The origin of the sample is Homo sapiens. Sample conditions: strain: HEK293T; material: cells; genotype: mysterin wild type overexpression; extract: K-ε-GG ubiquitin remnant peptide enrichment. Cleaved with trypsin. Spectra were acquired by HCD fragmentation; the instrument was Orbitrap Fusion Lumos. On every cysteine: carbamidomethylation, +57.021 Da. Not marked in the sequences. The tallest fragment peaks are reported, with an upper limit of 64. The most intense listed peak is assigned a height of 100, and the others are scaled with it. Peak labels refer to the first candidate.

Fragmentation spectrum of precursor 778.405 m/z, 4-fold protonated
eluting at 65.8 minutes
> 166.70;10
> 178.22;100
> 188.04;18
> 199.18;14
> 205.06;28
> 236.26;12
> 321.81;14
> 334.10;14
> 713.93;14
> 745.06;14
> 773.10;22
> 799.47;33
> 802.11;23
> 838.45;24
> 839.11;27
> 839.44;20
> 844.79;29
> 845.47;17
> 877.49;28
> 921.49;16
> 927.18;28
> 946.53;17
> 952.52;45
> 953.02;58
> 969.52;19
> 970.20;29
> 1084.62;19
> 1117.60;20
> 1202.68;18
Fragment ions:
y6 799.47
y7 +F 946.53
y15²⁺ 952.52
y17³⁺ +SK[GG] 745.06
y21³⁺ 877.49
y23³⁺ +EF 969.52
b2 +GM[Oxidation] 205.06
b3 +E 334.10
y15²⁺ isotope 953.02
What it could be:
* GM[Oxidation]EFVQGLSK[GG]PGRPHQWVFPK[GG]DVVK (30%)
* GM[Oxidation]EFVQGLSK[GG]PGRPHQWVFPKDVVK[GG] (5%)
* something unlisted (65%)
The peaks do not settle the modification site.
Measured neutral mass: 3109.591 Da